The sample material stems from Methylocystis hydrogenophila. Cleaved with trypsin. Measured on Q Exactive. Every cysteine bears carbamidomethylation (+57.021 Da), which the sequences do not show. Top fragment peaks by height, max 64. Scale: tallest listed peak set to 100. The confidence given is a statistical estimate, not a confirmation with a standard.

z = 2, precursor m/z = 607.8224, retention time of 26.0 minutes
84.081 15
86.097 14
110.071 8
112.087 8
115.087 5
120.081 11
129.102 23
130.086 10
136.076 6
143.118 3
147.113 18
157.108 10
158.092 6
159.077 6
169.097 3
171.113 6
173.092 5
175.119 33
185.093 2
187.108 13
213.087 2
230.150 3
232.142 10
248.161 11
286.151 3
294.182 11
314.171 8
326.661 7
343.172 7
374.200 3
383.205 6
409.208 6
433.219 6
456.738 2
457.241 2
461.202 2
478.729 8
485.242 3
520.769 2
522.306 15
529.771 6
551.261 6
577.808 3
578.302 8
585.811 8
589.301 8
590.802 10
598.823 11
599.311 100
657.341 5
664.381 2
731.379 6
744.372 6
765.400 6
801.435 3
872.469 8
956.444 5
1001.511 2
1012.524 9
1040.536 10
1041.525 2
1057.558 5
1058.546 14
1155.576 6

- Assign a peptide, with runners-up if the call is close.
  1) RGEAHTLFGAR	firm

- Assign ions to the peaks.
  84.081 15 ?
86.097 14 imm L/I
110.071 8 imm H
112.087 8 imm R-NH3
115.087 5 ?
120.081 11 imm F
129.102 23 ?
130.086 10 ?
136.076 6 ?
143.118 3 ?
147.113 18 ?
157.108 10 y1-H2O
158.092 6 y1-NH3
159.077 6 ?
169.097 3 ?
171.113 6 ?
173.092 5 ?
175.119 33 y1
185.093 2 ?
187.108 13 ?
213.087 2 ?
230.150 3 ?
232.142 10 ?
248.161 11 ?
286.151 3 y3-NH3
294.182 11 ?
314.171 8 ?
326.661 7 b6++
343.172 7 b3
374.200 3 b7-H2O++
383.205 6 b7++
409.208 6 ?
433.219 6 y4-NH3
456.738 2 b8++
457.241 2 b8++ 13C
461.202 2 ?
478.729 8 ?
485.242 3 b9++
520.769 2 b10++
522.306 15 ?
529.771 6 y10++
551.261 6 b5
577.808 3 ?
578.302 8 ?
585.811 8 ?
589.301 8 ?
590.802 10 ?
598.823 11 precursor-H2O++
599.311 100 precursor-NH3++
657.341 5 ?
664.381 2 y6
731.379 6 ?
744.372 6 ?
765.400 6 b7
801.435 3 y7
872.469 8 y8
956.444 5 ?
1001.511 2 y9
1012.524 9 ?
1040.536 10 b10
1041.525 2 y10-NH3
1057.558 5 ?
1058.546 14 y10
1155.576 6 ?

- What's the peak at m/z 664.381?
  m/z 664.381, ion y6, the last 6 residues (TLFGAR), charge 1+.